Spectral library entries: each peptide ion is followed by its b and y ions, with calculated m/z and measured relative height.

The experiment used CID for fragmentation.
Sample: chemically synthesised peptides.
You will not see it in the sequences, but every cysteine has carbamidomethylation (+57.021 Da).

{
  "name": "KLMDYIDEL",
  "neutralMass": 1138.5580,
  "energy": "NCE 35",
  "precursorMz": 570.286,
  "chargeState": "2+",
  "peak_list": [[242.186, 35, "b2+"], [244.631, 10, "b4++"], [261.145, 83, "y2+"], [326.162, 27, "b5++"], [373.227, 209, "b3+"], [376.171, 383, "y3+"], [382.704, 19, "b6++"], [440.218, 87, "b7++"], [488.254, 170, "b4+"], [489.255, 265, "y4+"], [504.739, 721, "b8++"], [651.317, 266, "b5+"], [652.319, 183, "y5+"], [764.401, 904, "b6+"], [767.346, 156, "y6+"], [879.428, 376, "b7+"], [898.386, 46, "y7+"], [1008.471, 1000, "b8+"], [1011.470, 1, "y8+"]]
}

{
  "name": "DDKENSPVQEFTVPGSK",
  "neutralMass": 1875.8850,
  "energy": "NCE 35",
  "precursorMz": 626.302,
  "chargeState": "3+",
  "peak_list": [[194.613, 4, "y4++"], [231.061, 18, "b2+"], [234.145, 6, "y2+"], [244.147, 4, "y5++"], [291.166, 25, "y3+"], [294.671, 4, "y6++"], [301.624, 3, "b5++"], [345.140, 2, "b6++"], [359.156, 34, "b3+"], [368.205, 89, "y7++"], [388.219, 1000, "y4+"], [393.667, 60, "b7++"], [432.727, 33, "y8++"], [443.201, 154, "b8++"], [487.287, 503, "y5+"], [488.199, 248, "b4+"], [496.756, 516, "y9++"], [507.230, 265, "b9++"], [546.290, 7, "y10++"], [571.752, 533, "b10++"], [588.335, 690, "y6+"], [594.817, 388, "y11++"], [602.242, 143, "b5+"], [638.333, 221, "y12++"], [645.286, 440, "b11++"], [689.274, 252, "b6+"], [695.810, 410, "b12++"], [735.404, 471, "y7+"], [745.344, 684, "b13++"], [759.875, 24, "y14++"], [786.326, 14, "b7+"], [793.870, 29, "b14++"], [823.923, 64, "y15++"], [864.446, 391, "y8+"], [881.436, 2, "y16++"], [885.395, 340, "b8+"], [992.505, 185, "y9+"], [1013.453, 78, "b9+"], [1091.573, 6, "y10+"], [1142.496, 43, "b10+"], [1188.626, 2, "y11+"], [1289.564, 2, "b11+"], [1489.681, 1, "b13+"], [1518.743, 1, "y14+"]]
}

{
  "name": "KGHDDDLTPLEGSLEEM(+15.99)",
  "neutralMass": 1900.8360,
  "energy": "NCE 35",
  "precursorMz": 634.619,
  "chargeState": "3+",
  "peak_list": [[186.124, 1, "b2+"], [277.122, 92, "b5++"], [295.096, 71, "y2+"], [323.183, 4, "b3+"], [334.635, 13, "b6++"], [391.177, 69, "b7++"], [424.138, 46, "y3+"], [438.210, 8, "b4+"], [441.701, 735, "b8++"], [490.228, 47, "b9++"], [537.222, 54, "y4+"], [546.770, 230, "b10++"], [553.237, 15, "b5+"], [611.291, 490, "b11++"], [624.255, 29, "y5+"], [639.802, 7, "b12++"], [668.263, 18, "b6+"], [681.276, 178, "y6+"], [683.318, 98, "b13++"], [739.860, 66, "b14++"], [781.348, 47, "b7+"], [804.381, 755, "b15++"], [810.319, 89, "y7+"], [868.902, 1000, "b16++"], [882.395, 312, "b8+"], [887.378, 20, "y16++"], [923.403, 16, "y8+"], [979.448, 1, "b9+"], [1020.455, 279, "y9+"], [1092.532, 13, "b10+"], [1121.503, 23, "y10+"], [1221.575, 6, "b11+"], [1234.587, 1, "y11+"], [1278.596, 1, "b12+"], [1349.614, 1, "y12+"], [1365.628, 2, "b13+"], [1478.712, 2, "b14+"]]
}

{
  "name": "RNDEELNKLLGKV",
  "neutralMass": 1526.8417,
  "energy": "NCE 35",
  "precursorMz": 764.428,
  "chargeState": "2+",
  "peak_list": [[246.181, 16, "y2+"], [271.151, 8, "b2+"], [303.203, 44, "y3+"], [329.237, 1, "y6++"], [379.177, 1, "b6++"], [386.178, 104, "b3+"], [386.258, 104, "y7++"], [416.287, 52, "y4+"], [436.199, 3, "b7++"], [500.246, 25, "b8++"], [507.321, 1, "y9++"], [515.221, 46, "b4+"], [529.371, 46, "y5+"], [556.788, 78, "b9++"], [613.330, 126, "b10++"], [629.356, 12, "y11++"], [641.841, 54, "b11++"], [644.263, 89, "b5+"], [657.466, 31, "y6+"], [686.378, 5, "y12++"], [705.889, 1000, "b12++"], [757.348, 47, "b6+"], [771.509, 8, "y7+"], [871.390, 108, "b7+"], [884.593, 36, "y8+"], [999.485, 164, "b8+"], [1013.635, 23, "y9+"], [1112.569, 115, "b9+"], [1142.678, 68, "y10+"], [1225.654, 179, "b10+"], [1257.705, 5, "y11+"], [1282.675, 61, "b11+"], [1371.748, 8, "y12+"], [1410.770, 1, "b12+"]]
}

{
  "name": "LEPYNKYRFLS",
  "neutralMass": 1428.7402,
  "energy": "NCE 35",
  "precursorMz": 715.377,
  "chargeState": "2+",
  "peak_list": [[219.134, 1, "y2+"], [243.134, 16, "b2+"], [340.187, 2, "b3+"], [343.187, 1, "y5++"], [366.202, 1, "y3+"], [373.198, 1, "b6++"], [407.235, 1, "y6++"], [464.256, 13, "y7++"], [503.250, 21, "b4+"], [522.303, 22, "y4+"], [532.780, 9, "b8++"], [545.788, 12, "y8++"], [594.314, 1000, "y9++"], [606.314, 20, "b9++"], [617.293, 4, "b5+"], [658.835, 14, "y10++"], [662.856, 54, "b10++"], [685.367, 69, "y5+"], [745.388, 2, "b6+"], [813.462, 29, "y6+"], [908.451, 7, "b7+"], [927.505, 51, "y7+"], [1064.552, 9, "b8+"], [1090.568, 12, "y8+"], [1187.621, 74, "y9+"], [1211.621, 2, "b9+"], [1316.663, 1, "y10+"], [1324.705, 1, "b10+"]]
}

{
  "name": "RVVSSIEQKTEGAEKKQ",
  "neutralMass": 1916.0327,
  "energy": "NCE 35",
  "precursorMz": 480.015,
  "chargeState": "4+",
  "peak_list": [[138.089, 1, "y2++"], [147.076, 41, "y1+"], [178.108, 1, "y4+++"], [178.126, 1, "b3++"], [202.137, 18, "y3++"], [221.642, 2, "b4++"], [256.177, 104, "b2+"], [265.158, 3, "b5++"], [266.658, 10, "y4++"], [275.171, 38, "y2+"], [302.177, 34, "y5++"], [321.700, 45, "b6++"], [330.687, 335, "y6++"], [340.189, 12, "y9+++"], [343.201, 4, "b9+++"], [355.245, 109, "b3+"], [382.875, 118, "y10+++"], [386.222, 76, "b7++"], [395.209, 15, "y7++"], [403.266, 73, "y3+"], [419.898, 388, "b11+++"], [425.889, 65, "y11+++"], [438.905, 9, "b12+++"], [442.277, 102, "b4+"], [445.733, 135, "y8++"], [450.251, 9, "b8++"], [462.584, 56, "b13+++"], [463.584, 133, "y12+++"], [492.595, 55, "y13+++"], [509.780, 234, "y9++"], [514.298, 57, "b9++"], [521.606, 29, "y14+++"], [529.309, 658, "b5+"], [532.309, 93, "y4+"], [548.297, 30, "b15+++"], [554.628, 12, "y15+++"], [573.809, 339, "y10++"], [590.995, 328, "b16+++"], [603.346, 52, "y5+"], [629.344, 893, "b11++"], [638.331, 1000, "y11++"], [642.393, 358, "b6+"], [657.854, 93, "b12++"], [660.367, 99, "y6+"], [693.373, 21, "b13++"], [694.873, 159, "y12++"], [738.389, 52, "y13++"], [757.894, 47, "b14++"], [771.436, 193, "b7+"], [781.905, 22, "y14++"], [789.410, 20, "y7+"], [821.942, 71, "b15++"], [831.439, 11, "y15++"], [880.973, 1, "y16++"], [890.458, 34, "y8+"], [899.495, 66, "b8+"], [1018.553, 5, "y9+"], [1027.589, 5, "b9+"], [1128.637, 1, "b10+"], [1146.611, 1, "y10+"], [1257.680, 1, "b11+"], [1314.701, 1, "b12+"], [1388.738, 1, "y12+"]]
}

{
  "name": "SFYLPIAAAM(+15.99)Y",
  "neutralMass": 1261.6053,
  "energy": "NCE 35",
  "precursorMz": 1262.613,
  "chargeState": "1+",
  "peak_list": [[398.171, 24, "b3+"], [400.154, 16, "y3+"], [471.191, 20, "y4+"], [511.255, 36, "b4+"], [542.228, 125, "y5+"], [608.308, 46, "b5+"], [655.312, 12, "y6+"], [721.392, 85, "b6+"], [752.365, 1000, "y7+"], [792.429, 172, "b7+"], [863.466, 238, "b8+"], [865.449, 252, "y8+"], [934.503, 307, "b9+"], [1028.512, 103, "y9+"], [1081.539, 577, "b10+"], [1175.581, 3, "y10+"]]
}

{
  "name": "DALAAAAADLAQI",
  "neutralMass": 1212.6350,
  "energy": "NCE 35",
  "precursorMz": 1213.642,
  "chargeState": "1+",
  "peak_list": [[371.193, 4, "b4+"], [442.230, 17, "b5+"], [444.282, 1, "y4+"], [513.267, 36, "b6+"], [559.309, 2, "y5+"], [584.304, 86, "b7+"], [630.346, 11, "y6+"], [655.341, 137, "b8+"], [701.383, 19, "y7+"], [770.368, 205, "b9+"], [772.420, 23, "y8+"], [843.457, 16, "y9+"], [883.452, 679, "b10+"], [914.494, 11, "y10+"], [954.489, 1000, "b11+"], [1027.578, 8, "y11+"], [1082.548, 292, "b12+"], [1098.615, 2, "y12+"]]
}

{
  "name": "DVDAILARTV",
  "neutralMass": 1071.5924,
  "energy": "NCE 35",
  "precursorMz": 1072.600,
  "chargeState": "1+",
  "peak_list": [[330.130, 12, "b3+"], [375.235, 6, "y3+"], [401.167, 31, "b4+"], [446.272, 9, "y4+"], [514.251, 33, "b5+"], [559.356, 10, "y5+"], [627.335, 30, "b6+"], [672.440, 22, "y6+"], [698.372, 19, "b7+"], [743.477, 1000, "y7+"], [854.473, 84, "b8+"], [858.504, 36, "y8+"], [955.521, 36, "b9+"], [957.573, 350, "y9+"]]
}

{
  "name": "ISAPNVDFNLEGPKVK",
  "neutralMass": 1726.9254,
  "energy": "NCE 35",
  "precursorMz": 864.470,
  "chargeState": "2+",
  "peak_list": [[246.181, 2, "y2+"], [272.160, 1, "b3+"], [369.213, 2, "b4+"], [374.276, 1, "y3+"], [471.329, 19, "y4+"], [483.256, 4, "b5+"], [516.298, 3, "y9++"], [528.350, 104, "y5+"], [573.811, 3, "y10++"], [582.325, 15, "b6+"], [623.346, 16, "y11++"], [657.393, 46, "y6+"], [680.367, 26, "y12++"], [697.352, 39, "b7+"], [728.893, 1000, "y13++"], [741.883, 6, "b14++"], [764.412, 419, "y14++"], [770.477, 67, "y7+"], [791.417, 26, "b15++"], [807.928, 135, "y15++"], [844.420, 8, "b8+"], [884.520, 50, "y8+"], [958.463, 17, "b9+"], [1031.588, 198, "y9+"], [1071.547, 14, "b10+"], [1146.615, 228, "y10+"], [1200.589, 30, "b11+"], [1245.684, 53, "y11+"], [1257.611, 9, "b12+"], [1359.727, 28, "y12+"], [1456.779, 69, "y13+"], [1482.759, 10, "b14+"], [1527.817, 8, "y14+"], [1581.827, 15, "b15+"], [1614.849, 1, "y15+"]]
}

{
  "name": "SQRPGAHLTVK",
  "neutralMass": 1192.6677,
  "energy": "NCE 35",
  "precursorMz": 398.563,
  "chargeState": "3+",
  "peak_list": [[123.594, 4, "y2++"], [147.113, 390, "y1+"], [174.118, 8, "y3++"], [186.603, 63, "b3++"], [216.098, 104, "b2+"], [230.660, 21, "y4++"], [235.130, 28, "b4++"], [246.181, 95, "y2+"], [263.640, 36, "b5++"], [299.159, 703, "b6++"], [299.190, 703, "y5++"], [334.708, 81, "y6++"], [347.229, 308, "y3+"], [363.219, 112, "y7++"], [367.688, 1000, "b7++"], [372.199, 238, "b3+"], [411.745, 103, "y8++"], [424.230, 434, "b8++"], [460.313, 760, "y4+"], [469.252, 68, "b4+"], [474.754, 748, "b9++"], [489.796, 623, "y9++"], [524.288, 928, "b10++"], [526.273, 81, "b5+"], [553.825, 158, "y10++"], [597.310, 500, "b6+"], [597.372, 500, "y5+"], [668.409, 47, "y6+"], [725.430, 21, "y7+"], [734.369, 83, "b7+"], [822.483, 24, "y8+"], [847.453, 19, "b8+"], [948.501, 2, "b9+"], [978.584, 2, "y9+"]]
}

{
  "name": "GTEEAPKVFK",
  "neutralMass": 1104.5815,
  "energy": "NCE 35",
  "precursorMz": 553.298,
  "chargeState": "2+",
  "peak_list": [[159.076, 15, "b2+"], [288.119, 39, "b3+"], [294.181, 199, "y2+"], [309.702, 24, "y5++"], [345.221, 36, "y6++"], [357.177, 1, "b7++"], [393.250, 107, "y3+"], [409.742, 81, "y7++"], [417.162, 69, "b4+"], [474.263, 470, "y8++"], [480.245, 10, "b9++"], [488.199, 81, "b5+"], [521.345, 56, "y4+"], [524.787, 175, "y9++"], [585.251, 9, "b6+"], [618.397, 1000, "y5+"], [689.434, 700, "y6+"], [713.346, 19, "b7+"], [812.415, 218, "b8+"], [818.477, 471, "y7+"], [947.520, 197, "y8+"], [959.483, 188, "b9+"]]
}